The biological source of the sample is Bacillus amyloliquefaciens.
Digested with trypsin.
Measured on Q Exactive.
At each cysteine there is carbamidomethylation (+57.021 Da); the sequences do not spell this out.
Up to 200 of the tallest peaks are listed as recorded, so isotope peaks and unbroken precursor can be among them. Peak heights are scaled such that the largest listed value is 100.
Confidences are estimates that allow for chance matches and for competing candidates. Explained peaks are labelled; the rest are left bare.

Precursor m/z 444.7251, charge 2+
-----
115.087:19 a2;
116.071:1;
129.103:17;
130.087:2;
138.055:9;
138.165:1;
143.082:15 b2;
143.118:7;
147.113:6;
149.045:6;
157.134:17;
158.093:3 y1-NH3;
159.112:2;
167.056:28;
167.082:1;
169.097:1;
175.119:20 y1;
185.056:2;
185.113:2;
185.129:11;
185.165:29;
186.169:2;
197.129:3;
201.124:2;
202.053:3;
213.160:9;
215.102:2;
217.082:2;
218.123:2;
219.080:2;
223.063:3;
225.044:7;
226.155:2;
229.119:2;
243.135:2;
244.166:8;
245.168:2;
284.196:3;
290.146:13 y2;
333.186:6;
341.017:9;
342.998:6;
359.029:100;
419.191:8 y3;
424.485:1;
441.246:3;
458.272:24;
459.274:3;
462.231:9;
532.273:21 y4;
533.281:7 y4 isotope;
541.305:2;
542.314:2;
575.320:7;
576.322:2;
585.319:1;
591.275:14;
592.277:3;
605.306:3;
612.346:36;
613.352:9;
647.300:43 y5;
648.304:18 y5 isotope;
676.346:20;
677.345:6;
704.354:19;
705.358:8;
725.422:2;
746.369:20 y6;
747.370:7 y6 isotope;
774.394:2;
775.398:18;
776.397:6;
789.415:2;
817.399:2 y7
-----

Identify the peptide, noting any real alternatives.
AAVDIEDR (almost certain)

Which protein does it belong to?
D-alanine aminotransferase (BKP66_04805, A0AAP7TCY2), residues 15 to 22 (not unique: other genes encoding it, 1).